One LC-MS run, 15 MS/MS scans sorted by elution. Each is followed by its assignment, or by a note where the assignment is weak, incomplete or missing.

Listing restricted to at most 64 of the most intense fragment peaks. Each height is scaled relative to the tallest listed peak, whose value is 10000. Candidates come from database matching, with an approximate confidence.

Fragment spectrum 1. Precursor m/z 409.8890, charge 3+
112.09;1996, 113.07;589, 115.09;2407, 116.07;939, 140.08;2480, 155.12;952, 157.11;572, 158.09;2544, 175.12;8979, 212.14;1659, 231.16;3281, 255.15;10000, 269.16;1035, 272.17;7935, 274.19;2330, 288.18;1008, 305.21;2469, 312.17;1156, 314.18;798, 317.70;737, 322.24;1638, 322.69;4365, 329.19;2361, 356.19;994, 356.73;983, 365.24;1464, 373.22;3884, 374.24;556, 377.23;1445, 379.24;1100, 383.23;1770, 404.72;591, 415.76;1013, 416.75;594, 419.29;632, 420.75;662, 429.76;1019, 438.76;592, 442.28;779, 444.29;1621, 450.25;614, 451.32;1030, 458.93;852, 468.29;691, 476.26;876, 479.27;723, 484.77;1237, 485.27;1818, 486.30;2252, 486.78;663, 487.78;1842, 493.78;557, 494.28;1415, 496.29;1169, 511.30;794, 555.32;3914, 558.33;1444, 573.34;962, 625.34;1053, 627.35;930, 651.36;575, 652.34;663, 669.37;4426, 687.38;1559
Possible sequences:
- (+304.21)-RNS(+79.97)LTPR	0.99
Assignments: {"y2-NH3+": 255.15, "y1+": 175.12, "y2+": 272.17, "y6-H3PO4+": 669.37, "b3-H3PO4++": 322.69, "y5-H3PO4+": 555.32, "y3+": 373.22, "b1++": 231.16, "y1-NH3+": 158.09, "tag ion": 305.21, "y4+": 486.30, "immonium R-NH3": 112.09, "p-H3PO4+++": 377.23, "b2-NH3+": 558.33, "b4-H3PO4++": 379.24, "b5-H3PO4++": 429.76, "b2++": 288.18, "y3-NH3+": 356.19, "y4-H2O+": 468.29, "y1-H2O+": 157.11}

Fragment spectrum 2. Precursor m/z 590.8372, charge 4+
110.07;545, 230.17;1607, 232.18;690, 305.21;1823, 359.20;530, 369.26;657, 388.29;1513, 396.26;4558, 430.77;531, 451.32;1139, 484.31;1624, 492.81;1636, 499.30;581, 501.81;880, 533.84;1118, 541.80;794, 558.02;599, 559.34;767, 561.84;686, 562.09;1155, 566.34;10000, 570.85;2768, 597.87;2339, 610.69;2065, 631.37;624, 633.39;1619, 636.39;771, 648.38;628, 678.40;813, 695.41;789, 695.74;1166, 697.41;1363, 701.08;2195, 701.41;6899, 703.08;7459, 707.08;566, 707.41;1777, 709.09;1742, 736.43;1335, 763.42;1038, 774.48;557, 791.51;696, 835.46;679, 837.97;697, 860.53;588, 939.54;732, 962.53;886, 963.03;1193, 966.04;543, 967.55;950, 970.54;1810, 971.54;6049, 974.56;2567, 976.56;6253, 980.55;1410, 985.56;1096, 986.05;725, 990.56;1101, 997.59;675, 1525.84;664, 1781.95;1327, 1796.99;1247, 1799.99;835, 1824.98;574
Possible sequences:
- (+304.21)-K(+304.21)TEVQAHS(+79.97)PSRK(+304.21)	0.99
Assignments: {"p-H3PO4++++": 566.34, "y4++": 396.26, "b5++": 597.87, "tag ion": 305.21, "b3++": 484.31, "b6++": 633.39, "b8-H3PO4++": 736.43, "y1+": 451.32, "b4++": 533.84, "y11-H3PO4++": 763.42, "y4+": 791.51, "y6-H3PO4+": 997.59, "y11-H3PO4+": 1525.84, "b1++": 369.26, "y9-H3PO4++": 648.38, "y5-H3PO4+": 860.53, "y6-H3PO4++": 499.30, "y4-NH3+": 774.48, "immonium H": 110.07, "y5-H3PO4++": 430.77}

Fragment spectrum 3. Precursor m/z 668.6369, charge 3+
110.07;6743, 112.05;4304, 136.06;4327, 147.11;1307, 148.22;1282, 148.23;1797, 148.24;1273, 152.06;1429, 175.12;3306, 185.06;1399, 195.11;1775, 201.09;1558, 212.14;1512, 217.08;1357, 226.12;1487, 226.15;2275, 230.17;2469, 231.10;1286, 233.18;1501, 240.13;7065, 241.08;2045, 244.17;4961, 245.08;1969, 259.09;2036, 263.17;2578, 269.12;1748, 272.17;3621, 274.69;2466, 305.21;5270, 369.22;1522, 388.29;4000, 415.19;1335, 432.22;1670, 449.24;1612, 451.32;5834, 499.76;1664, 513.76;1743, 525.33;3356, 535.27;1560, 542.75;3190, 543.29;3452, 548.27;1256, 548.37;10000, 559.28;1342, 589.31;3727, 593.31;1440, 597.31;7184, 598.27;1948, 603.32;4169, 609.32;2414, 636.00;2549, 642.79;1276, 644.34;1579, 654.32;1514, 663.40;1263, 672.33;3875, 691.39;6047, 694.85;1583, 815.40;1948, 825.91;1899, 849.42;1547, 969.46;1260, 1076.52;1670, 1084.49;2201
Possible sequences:
- (+304.21)-LSGEHS(+79.97)ESST(+79.97)PRPR	0.65
- (+304.21)-LSGEHS(+79.97)ESS(+79.97)TPRPR	0.10
- (+304.21)-LSGEHS(+79.97)ES(+79.97)STPRPR	0.10
Localization is not certain.
Assignments (first sequence): {"immonium H": 110.07, "b4+": 691.39, "tag ion": 305.21, "y2+": 272.17, "y4+": 525.33, "y1+": 175.12, "y4++": 263.17, "b7-H3PO4++": 513.76, "b6-H3PO4++": 449.24, "a4+": 663.40}

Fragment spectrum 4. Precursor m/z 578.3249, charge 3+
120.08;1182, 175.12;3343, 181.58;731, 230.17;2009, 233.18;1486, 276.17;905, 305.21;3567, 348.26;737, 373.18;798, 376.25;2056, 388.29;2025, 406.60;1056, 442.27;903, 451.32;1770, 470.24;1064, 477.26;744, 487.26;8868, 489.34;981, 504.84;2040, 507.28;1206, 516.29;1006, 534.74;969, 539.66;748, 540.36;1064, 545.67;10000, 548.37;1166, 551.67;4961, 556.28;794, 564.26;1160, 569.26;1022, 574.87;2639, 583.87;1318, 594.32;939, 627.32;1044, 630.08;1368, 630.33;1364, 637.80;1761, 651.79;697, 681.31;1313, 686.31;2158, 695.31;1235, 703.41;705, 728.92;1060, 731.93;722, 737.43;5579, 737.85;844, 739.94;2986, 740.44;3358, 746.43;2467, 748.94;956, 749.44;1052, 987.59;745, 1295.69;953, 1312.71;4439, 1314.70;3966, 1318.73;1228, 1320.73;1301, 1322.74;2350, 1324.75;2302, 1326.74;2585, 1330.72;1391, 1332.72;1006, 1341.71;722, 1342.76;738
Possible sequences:
- (+304.21)-ALSK(+304.21)AS(+79.97)PNTR	0.99
Assignments: {"p-H3PO4+++": 545.67, "y4+": 487.26, "tag ion": 305.21, "y1+": 175.12, "b6-H3PO4++": 574.87, "b1+": 376.25, "b4++": 504.84, "a3+": 548.37, "y4-NH3+": 470.24, "b5++": 540.36, "y6-H3PO4+": 627.32, "b2+": 489.34, "y2+": 276.17, "y3-NH3+": 373.18, "y5-H3PO4+": 556.28, "a1+": 348.26}

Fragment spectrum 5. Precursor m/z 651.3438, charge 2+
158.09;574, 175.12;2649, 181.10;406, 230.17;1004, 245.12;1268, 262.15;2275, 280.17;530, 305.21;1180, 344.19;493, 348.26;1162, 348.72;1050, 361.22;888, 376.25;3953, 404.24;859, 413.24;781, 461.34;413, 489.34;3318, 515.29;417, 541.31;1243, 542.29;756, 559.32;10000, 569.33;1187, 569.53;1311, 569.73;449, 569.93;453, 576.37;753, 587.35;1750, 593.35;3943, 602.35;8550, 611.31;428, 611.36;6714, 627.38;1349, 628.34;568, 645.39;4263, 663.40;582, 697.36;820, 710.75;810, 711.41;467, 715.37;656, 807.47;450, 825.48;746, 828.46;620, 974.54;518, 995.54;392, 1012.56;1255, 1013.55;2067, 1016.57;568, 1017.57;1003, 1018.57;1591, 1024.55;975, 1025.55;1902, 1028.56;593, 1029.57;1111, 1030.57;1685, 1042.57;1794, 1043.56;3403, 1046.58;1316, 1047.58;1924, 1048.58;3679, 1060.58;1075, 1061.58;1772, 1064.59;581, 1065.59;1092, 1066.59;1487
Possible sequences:
- (+304.21)-AISS(+79.97)PTVSR	0.99
Assignments: {"y5+": 559.32, "p-H3PO4++": 602.35, "b4-H3PO4+": 645.39, "b1+": 376.25, "b2+": 489.34, "y1+": 175.12, "y2+": 262.15, "y2-NH3+": 245.12, "y5-H2O+": 541.31, "tag ion": 305.21, "a1+": 348.26, "y3+": 361.22, "y5-NH3+": 542.29, "b3+": 576.37, "y7-H3PO4+": 715.37, "y8-H3PO4+": 828.46, "y1-NH3+": 158.09, "y6-H3PO4+": 628.34, "y5++": 280.17, "y3-NH3+": 344.19, "a2+": 461.34}

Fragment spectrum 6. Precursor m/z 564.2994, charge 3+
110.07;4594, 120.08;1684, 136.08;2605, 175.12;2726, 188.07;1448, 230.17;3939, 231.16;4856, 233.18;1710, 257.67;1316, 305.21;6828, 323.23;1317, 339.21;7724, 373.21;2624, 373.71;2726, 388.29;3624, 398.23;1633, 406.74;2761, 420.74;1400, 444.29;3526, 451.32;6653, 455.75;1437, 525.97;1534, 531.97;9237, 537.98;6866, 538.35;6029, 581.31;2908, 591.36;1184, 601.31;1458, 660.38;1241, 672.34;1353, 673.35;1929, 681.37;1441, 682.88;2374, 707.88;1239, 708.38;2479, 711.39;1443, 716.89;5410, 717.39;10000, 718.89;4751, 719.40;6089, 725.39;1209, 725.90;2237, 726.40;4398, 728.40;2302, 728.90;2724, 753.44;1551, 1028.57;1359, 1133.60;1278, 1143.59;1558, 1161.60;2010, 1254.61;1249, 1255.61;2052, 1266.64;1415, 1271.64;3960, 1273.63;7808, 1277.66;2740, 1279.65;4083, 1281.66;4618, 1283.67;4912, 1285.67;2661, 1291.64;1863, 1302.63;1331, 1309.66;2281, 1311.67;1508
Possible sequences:
- (+304.21)-RFS(+79.97)YSQSK(+304.21)	0.99
Assignments: {"b3-H3PO4++": 339.21, "tag ion": 305.21, "y1+": 451.32, "y2+": 538.35, "b1++": 231.16, "immonium Y": 136.08, "immonium F": 120.08, "y4+": 753.44, "b4-H3PO4++": 420.74, "b2-NH3+": 591.36}

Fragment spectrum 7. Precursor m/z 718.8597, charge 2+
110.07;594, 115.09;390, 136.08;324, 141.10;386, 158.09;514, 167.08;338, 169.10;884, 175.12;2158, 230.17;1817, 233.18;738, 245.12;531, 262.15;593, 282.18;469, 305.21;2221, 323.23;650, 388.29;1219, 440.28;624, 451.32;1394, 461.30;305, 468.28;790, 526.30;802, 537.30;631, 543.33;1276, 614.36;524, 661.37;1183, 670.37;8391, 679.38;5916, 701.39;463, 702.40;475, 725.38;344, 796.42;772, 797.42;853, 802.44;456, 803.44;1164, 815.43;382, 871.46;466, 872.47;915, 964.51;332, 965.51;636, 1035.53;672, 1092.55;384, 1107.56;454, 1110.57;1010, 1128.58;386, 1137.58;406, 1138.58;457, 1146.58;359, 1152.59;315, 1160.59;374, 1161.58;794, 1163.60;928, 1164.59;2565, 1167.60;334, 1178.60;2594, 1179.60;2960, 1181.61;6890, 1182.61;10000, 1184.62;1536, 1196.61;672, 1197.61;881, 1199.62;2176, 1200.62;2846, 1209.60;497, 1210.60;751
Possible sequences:
- (+304.21)-YS(+79.97)TSAPAISR	0.90
Assignments: {"tag ion": 305.21, "y1+": 175.12, "y5+": 543.33, "y5-NH3+": 526.30, "b1+": 468.28, "b5-H3PO4+": 796.42, "b2-H3PO4+": 537.30, "a1+": 440.28, "y2+": 262.15, "y2-NH3+": 245.12, "y6+": 614.36, "y1-NH3+": 158.09, "y9-H3PO4+": 871.46, "y7+": 701.39, "y8+": 802.44, "b4-H3PO4+": 725.38, "b7-H3PO4+": 964.51, "immonium Y": 136.08}

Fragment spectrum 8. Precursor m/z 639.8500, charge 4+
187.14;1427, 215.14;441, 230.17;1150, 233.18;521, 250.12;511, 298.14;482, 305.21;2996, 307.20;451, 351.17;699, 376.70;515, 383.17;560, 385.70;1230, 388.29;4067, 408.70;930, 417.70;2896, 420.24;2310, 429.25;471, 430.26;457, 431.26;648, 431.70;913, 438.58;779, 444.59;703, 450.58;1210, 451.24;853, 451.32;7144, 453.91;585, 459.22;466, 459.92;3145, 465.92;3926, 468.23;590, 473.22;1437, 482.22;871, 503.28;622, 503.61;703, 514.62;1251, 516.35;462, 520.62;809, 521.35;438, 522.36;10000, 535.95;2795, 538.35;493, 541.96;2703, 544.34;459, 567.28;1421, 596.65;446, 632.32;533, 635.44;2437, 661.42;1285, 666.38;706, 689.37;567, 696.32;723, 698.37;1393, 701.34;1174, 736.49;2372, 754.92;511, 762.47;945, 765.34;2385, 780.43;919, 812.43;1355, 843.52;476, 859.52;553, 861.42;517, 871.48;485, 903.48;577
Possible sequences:
- (+304.21)-DM(+15.99)ES(+79.97)PTK(+304.21)LDVTLAK(+304.21)	0.99
Assignments: {"y2+": 522.36, "y1+": 451.32, "tag ion": 305.21, "y3+": 635.44, "b4-H3PO4+": 765.34, "y4+": 736.49, "b1+": 420.24, "b2+": 567.28, "b7-H3PO4++": 698.37, "b9-H3PO4++": 812.43, "int. K(+304.21)LD": 661.42, "int. TK(+304.21)LD": 762.47, "b3+": 696.32, "b2-CH4SO+": 503.28, "int. PTK(+304.21)LD": 859.52, "b3-CH4SO+": 632.32, "b9++": 861.42, "b8-H3PO4++": 754.92}

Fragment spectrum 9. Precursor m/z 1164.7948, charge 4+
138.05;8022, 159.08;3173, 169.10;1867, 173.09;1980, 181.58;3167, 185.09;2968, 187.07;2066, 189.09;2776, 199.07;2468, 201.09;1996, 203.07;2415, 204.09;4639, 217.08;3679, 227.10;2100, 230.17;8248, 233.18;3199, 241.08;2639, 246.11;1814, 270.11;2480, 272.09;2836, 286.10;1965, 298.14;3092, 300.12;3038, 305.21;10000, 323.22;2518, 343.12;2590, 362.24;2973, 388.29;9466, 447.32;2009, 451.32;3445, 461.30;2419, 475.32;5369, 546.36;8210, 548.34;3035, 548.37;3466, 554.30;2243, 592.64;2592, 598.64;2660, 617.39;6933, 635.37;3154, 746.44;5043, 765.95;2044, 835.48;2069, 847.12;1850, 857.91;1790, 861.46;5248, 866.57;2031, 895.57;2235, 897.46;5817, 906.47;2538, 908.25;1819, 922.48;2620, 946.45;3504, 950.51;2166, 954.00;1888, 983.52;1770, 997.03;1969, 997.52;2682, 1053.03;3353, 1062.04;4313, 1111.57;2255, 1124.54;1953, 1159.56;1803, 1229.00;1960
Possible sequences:
- (+304.21)-GLAAEDS(+79.97)GGDSK(+304.21)DLSEVSETTESTDVK(+304.21)DSSEASDSAS	0.85
Assignments: {"tag ion": 305.21, "b3+": 546.36, "b4+": 617.39, "b13-H3PO4++": 897.46, "b2+": 475.32, "b6+": 861.46, "b5+": 746.44, "b16-H3PO4++": 1062.04, "b13++": 946.45, "y2-H2O+": 159.08, "int. DSK(+304.21)": 635.37, "b1+": 362.24, "b15-H3PO4++": 997.52, "b17-H3PO4++": 1111.57, "a2+": 447.32, "b14-H3PO4++": 954.00, "y3-H2O+": 246.11, "b10-H3PO4+": 1159.56}

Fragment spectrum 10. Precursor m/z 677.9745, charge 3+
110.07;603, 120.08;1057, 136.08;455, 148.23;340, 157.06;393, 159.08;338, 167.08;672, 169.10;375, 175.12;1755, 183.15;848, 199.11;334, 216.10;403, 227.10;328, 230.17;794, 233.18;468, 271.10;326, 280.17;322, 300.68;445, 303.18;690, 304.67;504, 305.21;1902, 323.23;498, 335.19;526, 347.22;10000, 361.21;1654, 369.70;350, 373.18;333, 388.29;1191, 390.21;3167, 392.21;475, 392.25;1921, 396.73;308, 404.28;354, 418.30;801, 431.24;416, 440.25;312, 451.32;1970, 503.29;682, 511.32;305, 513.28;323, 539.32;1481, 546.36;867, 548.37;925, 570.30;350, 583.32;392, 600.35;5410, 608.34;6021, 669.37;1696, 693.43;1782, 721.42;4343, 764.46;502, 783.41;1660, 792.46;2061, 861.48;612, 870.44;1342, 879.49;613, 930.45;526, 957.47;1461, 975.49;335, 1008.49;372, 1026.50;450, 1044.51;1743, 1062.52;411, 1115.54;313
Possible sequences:
- (+304.21)-SFS(+79.97)LASSSNS(+79.97)PISQR	0.99
Assignments: {"b3-H3PO4+": 608.34, "y5+": 600.35, "b4-H3PO4+": 721.42, "y3+": 390.21, "b5-H3PO4+": 792.46, "b1+": 392.25, "tag ion": 305.21, "y1+": 175.12, "y10-H3PO4+": 1044.51, "y6-H3PO4+": 669.37, "y7-H3PO4+": 783.41, "b2+": 539.32, "y9-H3PO4+": 957.47, "y8-H3PO4+": 870.44, "immonium F": 120.08, "y2+": 303.18, "y4+": 503.29, "b6-H3PO4+": 879.49, "y6-H3PO4++": 335.19, "y7-H3PO4++": 392.21, "y5++": 300.68, "int. SQ": 216.10, "y5-NH3+": 583.32, "int. AS": 159.08, "y3-NH3+": 373.18, "y11-H3PO4+": 1115.54, "a2+": 511.32}

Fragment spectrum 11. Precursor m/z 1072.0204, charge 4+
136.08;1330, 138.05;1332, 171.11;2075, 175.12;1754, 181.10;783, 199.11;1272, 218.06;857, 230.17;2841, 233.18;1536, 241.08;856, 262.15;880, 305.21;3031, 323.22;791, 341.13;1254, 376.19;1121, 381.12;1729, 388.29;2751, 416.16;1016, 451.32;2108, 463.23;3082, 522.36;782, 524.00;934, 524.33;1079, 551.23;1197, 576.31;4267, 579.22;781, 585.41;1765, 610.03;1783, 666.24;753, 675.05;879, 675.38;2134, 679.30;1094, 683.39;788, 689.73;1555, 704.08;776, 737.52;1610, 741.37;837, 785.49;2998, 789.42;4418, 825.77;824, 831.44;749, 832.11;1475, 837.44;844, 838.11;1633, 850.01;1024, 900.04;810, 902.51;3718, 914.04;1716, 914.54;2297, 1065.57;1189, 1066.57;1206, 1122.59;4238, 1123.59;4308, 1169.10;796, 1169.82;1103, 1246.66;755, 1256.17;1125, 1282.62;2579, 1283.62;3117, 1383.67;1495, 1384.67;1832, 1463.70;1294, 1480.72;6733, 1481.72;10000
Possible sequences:
- (+304.21)-K(+304.21)K(+304.21)PSTDEQTS(+79.97)S(+79.97)AEEDVPTC(+57.02)GYLNVLSNSR	0.45
- (+304.21)-K(+304.21)K(+304.21)PSTDEQT(+79.97)SS(+79.97)AEEDVPTC(+57.02)GYLNVLSNSR	0.25
- (+304.21)-K(+304.21)K(+304.21)PSTDEQT(+79.97)S(+79.97)SAEEDVPTC(+57.02)GYLNVLSNSR	0.25
Localization is not certain.
Assignments (first sequence): {"y13+ isotope": 1481.72, "y13+": 1480.72, "y7+": 789.42, "y10+ isotope": 1123.59, "y5+": 576.31, "y10+": 1122.59, "y8+": 902.51, "y11+ isotope": 1283.62, "y4+": 463.23, "tag ion": 305.21, "b6++": 785.49, "y11+": 1282.62, "b8++ isotope": 914.54, "y6+": 675.38, "int. PT-CO": 171.11, "y12+ isotope": 1384.67, "b2++": 585.41, "y1+": 175.12, "int. C(+57.02)GY": 381.12, "b8++": 914.04, "b1+": 737.52, "y12+": 1383.67, "immonium Y": 136.08, "y13-NH3+": 1463.70, "int. PT": 199.11, "y9+ isotope": 1066.57, "y9+": 1065.57, "y3+": 376.19, "b2+": 1169.82, "b6+++ isotope": 524.33, "b7++": 850.01, "int. PTC(+57.02)G": 416.16, "b6+++": 524.00, "y2+": 262.15, "int. C(+57.02)G": 218.06, "int. PT-H2O": 181.10, "int. PTC(+57.02)GY": 579.22}

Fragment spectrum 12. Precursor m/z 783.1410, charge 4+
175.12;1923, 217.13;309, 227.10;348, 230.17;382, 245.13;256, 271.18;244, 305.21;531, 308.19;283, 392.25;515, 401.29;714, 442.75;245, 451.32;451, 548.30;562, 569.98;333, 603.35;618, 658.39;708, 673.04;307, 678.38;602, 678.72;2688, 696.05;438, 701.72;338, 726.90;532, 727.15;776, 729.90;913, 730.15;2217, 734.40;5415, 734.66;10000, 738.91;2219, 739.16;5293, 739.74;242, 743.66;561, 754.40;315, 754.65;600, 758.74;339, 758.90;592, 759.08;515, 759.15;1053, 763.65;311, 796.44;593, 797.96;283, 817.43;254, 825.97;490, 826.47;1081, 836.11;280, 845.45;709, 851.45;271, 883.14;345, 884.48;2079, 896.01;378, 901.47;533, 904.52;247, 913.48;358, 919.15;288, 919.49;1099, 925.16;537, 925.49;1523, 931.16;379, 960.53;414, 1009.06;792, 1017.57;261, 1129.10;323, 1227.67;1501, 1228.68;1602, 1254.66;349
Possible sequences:
- (+304.21)-SS(+79.97)SLGNS(+79.97)PERGPLRPFVPEQELLR	0.50
- (+304.21)-SSS(+79.97)LGNS(+79.97)PERGPLRPFVPEQELLR	0.40
Localization is not certain.
Assignments (first sequence): {"y7+": 884.48, "y1+": 175.12, "y10+ isotope": 1228.68, "y10+": 1227.67, "y3+": 401.29, "y5+": 658.39, "y17+++": 678.38, "b3-H3PO4+": 548.30, "tag ion": 305.21, "b1+": 392.25, "y14++": 825.97, "y7++": 442.75, "y2-NH3+": 271.18}

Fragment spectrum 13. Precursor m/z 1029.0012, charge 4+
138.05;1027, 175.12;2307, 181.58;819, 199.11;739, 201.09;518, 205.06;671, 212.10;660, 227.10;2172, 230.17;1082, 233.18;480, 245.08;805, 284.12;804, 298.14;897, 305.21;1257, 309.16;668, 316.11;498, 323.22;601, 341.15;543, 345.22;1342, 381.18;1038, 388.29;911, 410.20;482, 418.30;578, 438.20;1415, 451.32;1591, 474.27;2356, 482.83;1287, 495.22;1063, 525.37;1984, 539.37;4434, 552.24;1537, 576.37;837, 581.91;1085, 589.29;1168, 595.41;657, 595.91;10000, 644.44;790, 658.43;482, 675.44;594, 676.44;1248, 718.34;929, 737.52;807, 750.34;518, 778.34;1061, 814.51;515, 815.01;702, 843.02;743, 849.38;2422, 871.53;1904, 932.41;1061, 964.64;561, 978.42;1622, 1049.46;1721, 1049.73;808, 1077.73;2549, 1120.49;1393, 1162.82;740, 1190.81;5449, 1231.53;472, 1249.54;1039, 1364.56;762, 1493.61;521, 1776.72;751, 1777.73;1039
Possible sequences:
- (+304.21)-K(+304.21)LGGLLPPGGEGGPEATVVS(+79.97)DEDEAAEMEDEAVR	0.85
- (+304.21)-K(+304.21)LGGLLPPGGEGGPEAT(+79.97)VVSDEDEAAEMEDEAVR	0.15
Localization is not certain.
Assignments (first sequence): {"b6++": 595.91, "b6+": 1190.81, "b5++": 539.37, "b5+": 1077.73, "y7+": 849.38, "y4+": 474.27, "y1+": 175.12, "int. PE": 227.10, "b13++": 871.53, "y9+": 1049.46, "y8+": 978.42, "y10-NH3++": 552.24, "int. PPGGE": 438.20, "y10+": 1120.49, "y3+": 345.22, "b4++": 482.83, "tag ion": 305.21, "y5+": 589.29, "int. PPGGEG": 495.22, "y16-H3PO4+ isotope": 1777.73, "y11+": 1249.54, "y6+": 718.34, "int. PEA": 298.14, "a5+": 1049.73, "b1+": 737.52, "int. DE": 245.08, "int. GPE": 284.12, "b7++": 644.44, "y12+": 1364.56, "y16-H3PO4+": 1776.72, "b12++": 843.02, "a6+": 1162.82, "int. PE-CO": 199.11, "b11++ isotope": 815.01, "int. PPGG": 309.16, "int. PGG": 212.10, "b4+": 964.64, "int. PGGE": 341.15, "y13+": 1493.61, "int. EA": 201.09, "b11++": 814.51, "int. DEA": 316.11, "y11-H2O+": 1231.53}

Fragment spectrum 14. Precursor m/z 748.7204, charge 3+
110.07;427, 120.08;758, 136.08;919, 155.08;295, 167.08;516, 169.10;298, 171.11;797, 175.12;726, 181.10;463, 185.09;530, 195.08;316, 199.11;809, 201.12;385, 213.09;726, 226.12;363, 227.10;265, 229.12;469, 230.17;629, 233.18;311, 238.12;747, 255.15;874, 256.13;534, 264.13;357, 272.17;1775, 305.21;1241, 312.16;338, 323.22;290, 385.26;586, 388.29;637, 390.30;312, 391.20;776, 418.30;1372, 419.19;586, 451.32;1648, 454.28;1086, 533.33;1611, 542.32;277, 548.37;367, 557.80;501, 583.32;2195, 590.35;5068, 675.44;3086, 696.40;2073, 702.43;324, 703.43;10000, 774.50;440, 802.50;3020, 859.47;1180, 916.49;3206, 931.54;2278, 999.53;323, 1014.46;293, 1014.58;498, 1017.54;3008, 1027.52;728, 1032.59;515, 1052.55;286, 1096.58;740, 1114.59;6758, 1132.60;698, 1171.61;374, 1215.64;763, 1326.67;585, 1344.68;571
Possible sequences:
- (+304.21)-LDGLVETPTGYIES(+79.97)LPR	0.99
Assignments: {"b4+": 703.43, "y10-H3PO4+": 1114.59, "b3+": 590.35, "y8-H3PO4+": 916.49, "a4+": 675.44, "b5+": 802.50, "y9-H3PO4+": 1017.54, "b6+": 931.54, "y5-H3PO4+": 583.32, "y6-H3PO4+": 696.40, "y2+": 272.17, "b2+": 533.33, "b1+": 418.30, "tag ion": 305.21, "y7-H3PO4+": 859.47, "y4-H3PO4+": 454.28, "immonium Y": 136.08, "y2-NH3+": 255.15, "int. TP": 199.11, "int. GL": 171.11, "y11-H3PO4+": 1215.64, "int. PTG-H2O": 238.12, "y1+": 175.12, "y3+": 385.26, "int. PTGY": 419.19, "y12-H3PO4+": 1344.68, "int. PTG": 256.13, "b7+": 1032.59, "y10-H3PO4++": 557.80, "b7-H2O+": 1014.58, "int. VE": 229.12, "int. TP-H2O": 181.10, "a5+": 774.50, "int. VE-CO": 201.12, "a1+": 390.30, "y8+": 1014.46}

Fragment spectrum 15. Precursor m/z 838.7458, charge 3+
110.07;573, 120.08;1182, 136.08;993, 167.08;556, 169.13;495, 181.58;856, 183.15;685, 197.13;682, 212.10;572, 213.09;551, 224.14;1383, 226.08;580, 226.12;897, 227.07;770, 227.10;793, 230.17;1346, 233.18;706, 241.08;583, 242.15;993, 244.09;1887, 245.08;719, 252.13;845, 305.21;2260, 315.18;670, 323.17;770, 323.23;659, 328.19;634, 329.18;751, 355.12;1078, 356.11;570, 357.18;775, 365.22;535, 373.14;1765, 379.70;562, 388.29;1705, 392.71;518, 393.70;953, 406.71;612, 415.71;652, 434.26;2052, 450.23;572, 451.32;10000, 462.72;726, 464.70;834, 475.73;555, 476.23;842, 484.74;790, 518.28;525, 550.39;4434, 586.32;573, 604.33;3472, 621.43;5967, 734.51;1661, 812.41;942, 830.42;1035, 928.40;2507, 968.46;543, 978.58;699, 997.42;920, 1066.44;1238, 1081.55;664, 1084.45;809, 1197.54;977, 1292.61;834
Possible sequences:
- (+304.21)-ETS(+79.97)PES(+79.97)SLIQDEIAVK(+304.21)	0.45
- (+304.21)-ETS(+79.97)PESS(+79.97)LIQDEIAVK(+304.21)	0.45
Localization is not certain.
Assignments (first sequence): {"y1+": 451.32, "y3+": 621.43, "y2+": 550.39, "b3-H3PO4+": 604.33, "b5+": 928.40, "tag ion": 305.21, "b1+": 434.26, "int. QD": 244.09, "int. QDE": 373.14, "y4+": 734.51, "int. QDE-H2O": 355.12, "b5-H3PO4+": 830.42, "int. IQ": 242.15, "b8-H3PO4+": 1197.54, "b6-H3PO4+": 997.42, "b7-H3PO4+": 1084.45, "int. PE": 227.10, "int. IQD": 357.18, "int. DE-H2O": 227.07, "int. DE": 245.08, "y6+": 978.58}

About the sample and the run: Origin (species): Homo sapiens. Organoids were sonicated and digested with trypsin on S-Traps, then labelled in five TMTpro 16-plexes with a pooled reference channel. Peptides were split for high-pH reverse-phase fractionation (8 fractions) and Fe-NTA phosphopeptide enrichment (5 fractions), then analysed on an Orbitrap Fusion Lumos. Experimental condition: material: cortical organoids. Proteins were proteolysed with trypsin. Which instrument and fragmentation? Orbitrap Fusion Lumos and HCD.